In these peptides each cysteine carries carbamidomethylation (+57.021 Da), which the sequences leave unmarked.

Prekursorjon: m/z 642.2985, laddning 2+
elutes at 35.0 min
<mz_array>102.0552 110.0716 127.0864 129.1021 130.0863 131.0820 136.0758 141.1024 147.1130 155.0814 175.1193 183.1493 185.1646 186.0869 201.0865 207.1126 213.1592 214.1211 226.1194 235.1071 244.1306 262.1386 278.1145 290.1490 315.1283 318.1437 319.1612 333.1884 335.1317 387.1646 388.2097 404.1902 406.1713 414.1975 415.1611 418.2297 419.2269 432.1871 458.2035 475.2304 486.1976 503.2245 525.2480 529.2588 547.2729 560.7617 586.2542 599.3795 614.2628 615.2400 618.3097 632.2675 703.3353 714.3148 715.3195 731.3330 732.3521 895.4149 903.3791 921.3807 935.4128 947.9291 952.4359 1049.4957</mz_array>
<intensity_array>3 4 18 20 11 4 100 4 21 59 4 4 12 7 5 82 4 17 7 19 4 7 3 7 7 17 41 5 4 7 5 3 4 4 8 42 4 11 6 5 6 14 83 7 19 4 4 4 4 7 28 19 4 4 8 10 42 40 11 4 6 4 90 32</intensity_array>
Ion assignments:
147.11: y1
262.14: y2
319.16: y3
418.23: y4
547.27: y5
618.31: y6
732.35: y7
895.41: y8
952.44: y9
1049.50: y10
525.25: y10 2+
560.76: y11 2+
235.11: b2
129.10: y1-H2O
130.09: y1-NH3
244.13: y2-H2O
529.26: y5-H2O
715.32: y7-NH3
935.41: y9-NH3
207.11: a2
127.09: internal-PG-CO
155.08: internal-PG
186.09: internal-NA
201.09: internal-AE
226.12: internal-APG
278.11: internal-YN
315.13: internal-NAE
318.14: internal-PGY
406.17: internal-GYNA
414.20: internal-NAEV
432.19: internal-PGYN
503.22: internal-PGYNA
632.27: internal-PGYNAE
102.06: imm E
136.08: imm Y
Suggested sequence: YAPGYNAEVGDK
Assignment confidence: near certain, 99%
Modifications: none | Elemental formula: C57H82N14O20 | Precursor error: -0.4 ppm | From protein: NADH dehydrogenase [ubiquinone] 1 alpha subcomplex subunit 10, mitochondrial (Ndufa10, Q99LC3) | Protein positions: 339-350 | Organism: Mus musculus | Observed mass: 1282.582 Da | Residues whose order the peaks leave open: none

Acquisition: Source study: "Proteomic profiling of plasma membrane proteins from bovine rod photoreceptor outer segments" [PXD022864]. Species in the dataset: Bos taurus and Mus musculus. The sample was digested using trypsin. Instrument: Q Exactive HF; fragmentation: HCD.